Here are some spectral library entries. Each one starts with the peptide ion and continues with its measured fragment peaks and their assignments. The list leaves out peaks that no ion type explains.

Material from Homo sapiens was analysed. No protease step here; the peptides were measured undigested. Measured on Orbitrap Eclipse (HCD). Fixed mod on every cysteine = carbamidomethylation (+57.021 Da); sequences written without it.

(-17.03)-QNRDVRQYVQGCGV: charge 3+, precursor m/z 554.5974
Peak: 136.074 / 15 = Y immonium, Peak: 175.107 / 35 = y2, Peak: 497.211 / 29 = b4,
Peak: 522.257 / 42 = b8^2, Peak: 571.788 / 68 = b9^2, Peak: 635.815 / 80 = b10^2,
Peak: 664.322 / 64 = b11^2, Peak: 744.340 / 100 = b12^2, Peak: 772.854 / 73 = b13^2,
Peak: 863.400 / 16 = b7-NH3
Posterior probability: 99%

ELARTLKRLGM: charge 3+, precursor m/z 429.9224
Peak: 150.056 / 5 = y1, Peak: 215.138 / 15 = a2, Peak: 423.919 / 100 = prec-H2O^3,
Peak: 452.263 / 11 = b4-H2O, Peak: 487.795 / 4 = y8^2, Peak: 514.807 / 8 = y9-NH3^2,
Peak: 523.317 / 41 = y9^2, Peak: 553.306 / 12 = b5-H2O, Peak: 560.847 / 5 = b10-H2O^2,
Peak: 569.854 / 16 = b10^2, Peak: 579.860 / 16 = y10^2, Peak: 604.356 / 24 = y5,
Peak: 666.393 / 6 = b6-H2O
Posterior probability: 99%

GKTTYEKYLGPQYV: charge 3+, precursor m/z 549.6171
Peak: 136.075 / 100 = Y immonium, Peak: 186.122 / 21 = b2, Peak: 226.118 / 12 = internal PQ,
Peak: 281.149 / 41 = y2, Peak: 283.140 / 8 = internal GPQ, Peak: 551.283 / 8 = b5,
Peak: 571.299 / 16 = b10^2, Peak: 674.846 / 7 = b12-H2O^2, Peak: 675.345 / 10 = b12-NH3^2,
Peak: 680.329 / 8 = b6, Peak: 683.856 / 40 = b12^2, Peak: 765.384 / 17 = b13^2,
Peak: 1084.569 / 7 = b9, Peak: 1141.587 / 8 = b10
Posterior probability: 99%